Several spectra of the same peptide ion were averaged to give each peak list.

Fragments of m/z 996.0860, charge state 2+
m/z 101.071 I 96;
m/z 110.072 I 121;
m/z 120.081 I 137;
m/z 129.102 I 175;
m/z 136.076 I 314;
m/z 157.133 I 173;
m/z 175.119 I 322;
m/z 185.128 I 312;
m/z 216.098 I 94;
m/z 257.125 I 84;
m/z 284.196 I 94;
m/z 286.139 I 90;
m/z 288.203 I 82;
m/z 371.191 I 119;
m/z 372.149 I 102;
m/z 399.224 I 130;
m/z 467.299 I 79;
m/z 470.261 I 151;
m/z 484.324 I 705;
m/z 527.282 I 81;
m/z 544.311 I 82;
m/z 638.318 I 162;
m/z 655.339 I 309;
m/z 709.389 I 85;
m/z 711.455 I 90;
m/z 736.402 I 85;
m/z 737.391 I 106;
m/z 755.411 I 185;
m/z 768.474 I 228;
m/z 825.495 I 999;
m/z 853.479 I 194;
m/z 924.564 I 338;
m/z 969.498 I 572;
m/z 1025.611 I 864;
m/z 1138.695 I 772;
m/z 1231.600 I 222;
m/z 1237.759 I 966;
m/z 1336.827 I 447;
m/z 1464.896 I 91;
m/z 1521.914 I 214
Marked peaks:
101.07  immonium Q
157.13  a2
175.12  y1
185.13  b2
257.13  internal-AGQ
284.20  b3
286.14  internal-VDA
288.20  y2
372.15  internal-DAGQ
399.22  b4
467.30  y4-NH3
470.26  b5
484.32  y4
527.28  b6
638.32  b7-NH3
655.34  b7
711.46  y7
736.40  b8-H2O
768.47  y8
825.50  y9
853.48  b9
924.56  y10
1025.61  y11
1138.70  y12
1237.76  y13
1336.83  y14
1464.90  y15
1521.91  y16
Shortlist: {"ALVDAGQVVITVGGGGIPVIR": 0.99}
Modified residues: none
Chemical formula: C89H155N25O26
Calculated monoisotopic mass: 1990.1575 Da
Intensity explained: 79%
Protein match: Carbamate kinase-like protein YqeA (yqeA, Q46807)
Location: 176-196
Residues whose order the peaks leave open: A1-L2, G15-I17, P18-V19

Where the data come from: Sample from Escherichia coli. Frag. method: HCD.